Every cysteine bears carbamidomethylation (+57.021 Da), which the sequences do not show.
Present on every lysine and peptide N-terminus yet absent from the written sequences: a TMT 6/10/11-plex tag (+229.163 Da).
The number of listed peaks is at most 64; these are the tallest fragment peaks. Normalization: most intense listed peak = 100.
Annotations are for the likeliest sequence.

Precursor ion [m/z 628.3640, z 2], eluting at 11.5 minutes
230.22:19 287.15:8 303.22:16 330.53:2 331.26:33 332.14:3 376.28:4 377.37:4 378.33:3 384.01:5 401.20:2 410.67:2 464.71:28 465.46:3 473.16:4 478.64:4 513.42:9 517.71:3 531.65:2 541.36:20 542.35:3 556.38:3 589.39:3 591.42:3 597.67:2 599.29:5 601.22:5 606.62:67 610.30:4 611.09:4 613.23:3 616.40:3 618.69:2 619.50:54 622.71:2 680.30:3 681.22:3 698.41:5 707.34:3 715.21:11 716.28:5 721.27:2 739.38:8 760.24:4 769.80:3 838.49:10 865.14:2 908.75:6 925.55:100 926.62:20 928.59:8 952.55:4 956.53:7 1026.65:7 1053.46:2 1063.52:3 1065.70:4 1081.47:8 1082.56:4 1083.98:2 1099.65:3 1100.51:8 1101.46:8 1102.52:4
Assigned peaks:
ion	m/z
y6	715.21
y8	925.55
b1	331.26
b3	541.36
b5	739.38
b6	838.49
b7	952.55
b8	1081.47
y2-NH3	287.15
y3-NH3	401.20
y5-NH3	601.22
y6-NH3	698.41
b5-H2O	721.27
b8-H2O	1063.52
a1	303.22
a3	513.42
precursor-H2O++	619.50
b3 isotope	542.35
y6 isotope	716.28
y8 isotope	926.62
b8 isotope	1082.56
Likeliest peptide: TPLPTVNER
Confidence in the match: firm, 99%
Modifications: only the fixed ones; Calculated monoisotopic mass: 1254.7135 Da; Error: -0.0 ppm; Intensity explained: 56%; Precursor neutral mass: 1254.713 Da; Residues the ladder does not order: P2-L3, P4-T5

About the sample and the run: This one is from Homo sapiens. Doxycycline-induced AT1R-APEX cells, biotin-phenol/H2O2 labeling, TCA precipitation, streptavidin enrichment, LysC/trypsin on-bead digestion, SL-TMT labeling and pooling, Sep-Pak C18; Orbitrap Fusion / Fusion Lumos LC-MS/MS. Sample conditions: material: cells (streptavidin-enriched proximity-labeled proteins); genotype: doxycycline-inducible AT1R-APEX overexpression; extract: biotin-streptavidin enrichment; method: TMT multiplexed labeling, Orbitrap. The enzyme used for digestion was trypsin. Fragmented by CID. The fragment scans are low resolution (about ±0.5 m/z).